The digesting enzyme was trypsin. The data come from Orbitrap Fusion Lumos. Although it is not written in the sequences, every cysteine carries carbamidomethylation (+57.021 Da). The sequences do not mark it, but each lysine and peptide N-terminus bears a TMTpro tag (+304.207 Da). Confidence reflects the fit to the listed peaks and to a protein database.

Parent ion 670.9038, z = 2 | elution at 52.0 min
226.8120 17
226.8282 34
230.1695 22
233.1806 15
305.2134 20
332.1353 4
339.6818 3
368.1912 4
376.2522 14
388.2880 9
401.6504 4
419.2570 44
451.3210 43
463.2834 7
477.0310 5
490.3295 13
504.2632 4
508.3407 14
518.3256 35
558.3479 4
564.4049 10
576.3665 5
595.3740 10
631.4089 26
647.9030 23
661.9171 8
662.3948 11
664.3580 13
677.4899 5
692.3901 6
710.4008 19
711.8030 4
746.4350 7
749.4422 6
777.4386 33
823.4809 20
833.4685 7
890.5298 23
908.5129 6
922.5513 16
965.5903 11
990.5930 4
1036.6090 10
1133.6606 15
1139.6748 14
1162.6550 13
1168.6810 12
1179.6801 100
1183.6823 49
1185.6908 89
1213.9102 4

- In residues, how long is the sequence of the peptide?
  Length: 7 residues.

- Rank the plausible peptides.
  NVLS[Formyl]SGK (0.90)

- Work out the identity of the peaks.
  451.32 = y1, 508.34 = y2, 595.37 = y3, 710.40 = y4, 823.48 = y5, 922.55 = y6, 419.26 = b1, 518.33 = b2, 631.41 = b3, 746.44 = b4, 833.47 = b5, 692.39 = y4-H2O, 490.33 = a2, 662.39 = parent-NH3^2+, 305.21 = intact tag

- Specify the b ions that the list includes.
  b1, b2, b3, b4 and b5.